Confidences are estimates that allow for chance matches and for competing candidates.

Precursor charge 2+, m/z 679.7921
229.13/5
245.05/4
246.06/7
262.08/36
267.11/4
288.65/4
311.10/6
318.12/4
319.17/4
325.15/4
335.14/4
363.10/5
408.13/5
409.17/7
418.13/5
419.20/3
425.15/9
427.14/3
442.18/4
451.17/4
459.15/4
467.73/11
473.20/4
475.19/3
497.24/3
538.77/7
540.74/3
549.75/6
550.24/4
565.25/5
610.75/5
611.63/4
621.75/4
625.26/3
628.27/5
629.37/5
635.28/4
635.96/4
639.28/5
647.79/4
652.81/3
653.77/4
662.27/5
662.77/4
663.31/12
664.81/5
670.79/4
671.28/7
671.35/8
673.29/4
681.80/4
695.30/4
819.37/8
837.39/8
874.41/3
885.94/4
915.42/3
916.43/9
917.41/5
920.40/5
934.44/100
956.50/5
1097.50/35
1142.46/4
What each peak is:
934.44,y8
262.08,b2
1097.50,y9
663.31,y5
467.73,y8^2
425.15,b3
916.43,y8-H2O
819.37,y7-H2O
837.39,y7
671.28,prec-NH3^2
311.10,internal M[Oxidation]Y
917.41,y8-NH3
408.13,b3-NH3
647.79,prec-CH4SO^2
245.05,b2-NH3
670.79,prec-H2O^2
419.20,y7^2
540.74,y9-NH3^2
475.19,internal SSHY
Putative IDs:
* NM[Oxidation]YPSSSHYTR (fairly confident)
Modified residues: oxidation on M2; Theoretical neutral mass: 1357.5721 Da; Mass error: -1.8 ppm; Matched intensity: 58%; Bond coverage: 4 of 10; Protein's organism: Mus musculus; Observed mass: 1357.570 Da

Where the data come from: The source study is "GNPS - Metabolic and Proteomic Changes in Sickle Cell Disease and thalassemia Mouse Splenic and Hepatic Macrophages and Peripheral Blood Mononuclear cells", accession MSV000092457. Sample species: Mus musculus. Experimental condition: material: spleen macrophages; health: beta-thalassemia; genotype: Hbbth3/+ (heterozygous beta1/beta2 globin deletion). The digest was prepared with trypsin. The instrument in this experiment was timsTOF Pro 2.